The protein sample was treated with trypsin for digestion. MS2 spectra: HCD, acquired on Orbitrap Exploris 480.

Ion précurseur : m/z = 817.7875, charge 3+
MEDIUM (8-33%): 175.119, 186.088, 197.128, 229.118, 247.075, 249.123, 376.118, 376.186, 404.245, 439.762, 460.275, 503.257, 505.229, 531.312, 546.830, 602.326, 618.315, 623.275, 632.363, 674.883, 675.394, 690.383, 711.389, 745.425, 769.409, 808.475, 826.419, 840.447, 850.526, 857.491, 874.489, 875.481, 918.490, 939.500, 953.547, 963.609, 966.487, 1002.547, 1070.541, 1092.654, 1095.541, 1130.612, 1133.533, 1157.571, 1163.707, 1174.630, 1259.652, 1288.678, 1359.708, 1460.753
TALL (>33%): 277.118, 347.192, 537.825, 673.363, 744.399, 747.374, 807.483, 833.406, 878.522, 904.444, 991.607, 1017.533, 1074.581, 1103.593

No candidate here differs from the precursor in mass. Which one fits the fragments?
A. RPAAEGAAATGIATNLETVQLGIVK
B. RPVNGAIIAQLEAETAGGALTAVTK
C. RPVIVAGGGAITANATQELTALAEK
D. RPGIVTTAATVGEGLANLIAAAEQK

C, i.e. RPVIVAGGGAITANATQELTALAEK.

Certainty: high, 99%
Fragment assignments:
- y3, 347.192
- y4, 460.275
- y5, 531.312
- y6, 632.363
- y8, 874.489
- y9, 1002.547
- y10, 1103.593
- y11, 1174.630
- y12, 1288.678
- y13, 1359.708
- y14, 1460.753
- b9, 807.483
- b9(2+), 404.245
- b10, 878.522
- b10(2+), 439.762
- b11, 991.607
- b12, 1092.654
- b12(2+), 546.830
- b15(2+), 674.883
- b12-H2O(2+), 537.825
- a10, 850.526
- a11, 963.609
- internal AGG, 186.088
Another precursor seems to contribute: FEVELIAPIAM[Oxidation]EEK, charge 2, m/z 817.92; its peaks: b2 277.118, b3 376.186, b4 505.229, b5 618.315, y7 833.406, y8 904.444, y9 1017.533, y10 1130.612, y11 1259.652